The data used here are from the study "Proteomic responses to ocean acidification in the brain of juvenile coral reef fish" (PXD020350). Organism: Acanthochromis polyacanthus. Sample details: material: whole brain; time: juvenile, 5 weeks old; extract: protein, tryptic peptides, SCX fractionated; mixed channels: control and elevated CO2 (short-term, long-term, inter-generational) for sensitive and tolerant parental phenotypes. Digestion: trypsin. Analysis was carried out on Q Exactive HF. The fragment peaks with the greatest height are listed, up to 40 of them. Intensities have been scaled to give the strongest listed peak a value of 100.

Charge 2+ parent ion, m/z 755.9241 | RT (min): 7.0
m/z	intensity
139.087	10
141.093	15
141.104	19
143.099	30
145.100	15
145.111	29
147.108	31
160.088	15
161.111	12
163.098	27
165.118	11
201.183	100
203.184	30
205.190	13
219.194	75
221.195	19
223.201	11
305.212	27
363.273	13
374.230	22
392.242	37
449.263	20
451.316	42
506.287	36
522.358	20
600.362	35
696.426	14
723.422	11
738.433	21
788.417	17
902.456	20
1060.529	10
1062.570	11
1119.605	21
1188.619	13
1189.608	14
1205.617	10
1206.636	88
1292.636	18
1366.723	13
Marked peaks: {"y1 +K[iTRAQ8plex]": 451.32, "y2 +A": 522.36, "y4 +NS": 723.42, "y8": 1062.57, "y9 +G": 1119.61, "b1 +[iTRAQ8plex]-S": 392.24, "b2 +G": 449.26, "b3 +G": 506.29, "b6 +PGQ": 788.42, "b7 +N": 902.46, "b9 +SA": 1060.53, "whole tag": 305.21}
Interpretation: [iTRAQ8plex]-SGGPGQNSAK[iTRAQ8plex] (prob. 0.99)
Modifications: an iTRAQ 8-plex tag on the N-terminus and an iTRAQ 8-plex tag on K10; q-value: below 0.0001; Precursor neutral mass: 1509.834 Da